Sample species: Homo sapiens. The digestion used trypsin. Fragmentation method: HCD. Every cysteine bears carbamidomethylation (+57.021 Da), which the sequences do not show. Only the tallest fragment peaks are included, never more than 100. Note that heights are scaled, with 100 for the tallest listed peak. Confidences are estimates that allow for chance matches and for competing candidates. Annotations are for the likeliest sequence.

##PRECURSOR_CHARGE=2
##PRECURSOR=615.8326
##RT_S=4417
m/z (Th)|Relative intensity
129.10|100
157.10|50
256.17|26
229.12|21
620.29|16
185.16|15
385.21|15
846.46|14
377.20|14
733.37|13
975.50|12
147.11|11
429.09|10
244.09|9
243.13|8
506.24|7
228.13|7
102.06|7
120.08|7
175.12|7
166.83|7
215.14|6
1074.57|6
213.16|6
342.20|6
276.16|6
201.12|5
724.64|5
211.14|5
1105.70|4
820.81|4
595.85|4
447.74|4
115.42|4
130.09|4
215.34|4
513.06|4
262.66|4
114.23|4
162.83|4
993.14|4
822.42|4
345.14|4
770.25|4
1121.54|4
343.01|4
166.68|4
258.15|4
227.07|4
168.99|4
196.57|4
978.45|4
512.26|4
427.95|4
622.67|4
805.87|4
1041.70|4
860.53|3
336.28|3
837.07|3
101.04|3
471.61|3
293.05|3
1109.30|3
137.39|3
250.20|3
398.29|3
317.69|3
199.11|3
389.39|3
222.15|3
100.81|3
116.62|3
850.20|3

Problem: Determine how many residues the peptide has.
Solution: Number of residues: 10.

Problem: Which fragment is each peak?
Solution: 147.11: y1 +K, 276.16: y2 +E, 377.20: y3 +T, 506.24: y4 +E, 620.29: y5 +N, 733.37: y6 +L, 846.46: y7 +L, 975.50: y8 +E, 1074.57: y9 +V, 157.10: b1 +[Carbamyl]-I, 256.17: b2 +V, 385.21: b3 +E, 130.09: y1-NH3, 258.15: y2-H2O, 129.10: a1, 201.12: internal VE-CO, 215.14: internal EL-CO, 228.13: internal LN, 229.12: internal VE, 243.13: internal EL, 244.09: internal NE, 342.20: internal VEL, 345.14: internal NET, 102.06: imm. E

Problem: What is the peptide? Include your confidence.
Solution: [Carbamyl]-IVELLNETEK
Match confidence: very strong

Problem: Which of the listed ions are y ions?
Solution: y1, y2, y3, y4, y5, y6, y7, y8 and y9.

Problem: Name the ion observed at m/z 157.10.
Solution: Peak m/z 157.10 -> b1: the first residue (I), charge 1+.

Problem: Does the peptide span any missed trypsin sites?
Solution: No site was missed.